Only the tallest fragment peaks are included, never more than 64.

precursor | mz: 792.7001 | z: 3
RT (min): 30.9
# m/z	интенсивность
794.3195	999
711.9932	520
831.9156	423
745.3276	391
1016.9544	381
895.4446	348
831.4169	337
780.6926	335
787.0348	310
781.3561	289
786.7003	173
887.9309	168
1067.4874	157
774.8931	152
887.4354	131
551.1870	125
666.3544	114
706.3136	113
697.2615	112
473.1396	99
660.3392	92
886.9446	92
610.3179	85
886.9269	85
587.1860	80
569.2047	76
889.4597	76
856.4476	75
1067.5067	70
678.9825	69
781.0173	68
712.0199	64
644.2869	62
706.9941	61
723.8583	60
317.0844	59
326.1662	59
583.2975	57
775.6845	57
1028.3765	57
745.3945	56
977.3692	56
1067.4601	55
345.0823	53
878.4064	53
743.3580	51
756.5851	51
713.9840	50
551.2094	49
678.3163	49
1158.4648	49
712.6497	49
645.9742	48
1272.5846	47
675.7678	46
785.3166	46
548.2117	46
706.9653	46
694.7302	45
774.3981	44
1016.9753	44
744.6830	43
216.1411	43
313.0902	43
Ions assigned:
889.4597  y7
666.3544  y11^2
723.8583  y12^2
774.3981  y13^2
831.4169  y14^2
895.4446  y15^2
1016.9544  y16^2
1067.4874  y17^2
711.9932  y17^3
1158.4648  b9
743.3580  y6-18
886.9269  y15-17^2
326.1662  b3-18
569.2047  b4-18
697.2615  b5-18
1028.3765  b8-17
786.7003  prec-18^3
787.0348  prec-17^3
473.1396  int. TY[+79.9663]Q
587.1860  int. TY[+79.9663]QN
831.9156  y14^2 isotope
887.4354  y15-17^2 isotope
887.9309  y15-17^2 2nd isotope
What it could be:
1) ELTY[+79.9663]QNTDLSEIKEEEQVK 99%
Modified residues: phosphorylation on Y4
Chemical formula: C98H159N24O42P
Mass error: +0.1 ppm
Bond coverage: 9 of 18
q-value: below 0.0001
Protein: Leucine-rich repeat flightless-interacting protein 1 (LRRFIP1, Q32MZ4)
Residues: 594-612
Organism: Homo sapiens

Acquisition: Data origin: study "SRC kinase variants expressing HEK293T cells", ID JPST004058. The sample under study is from Homo sapiens. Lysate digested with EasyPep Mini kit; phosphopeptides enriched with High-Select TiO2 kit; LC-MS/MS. The sample: strain: HEK293T; material: cell lysate; extract: TiO2 phosphopeptide enrichment. The digesting enzyme was trypsin.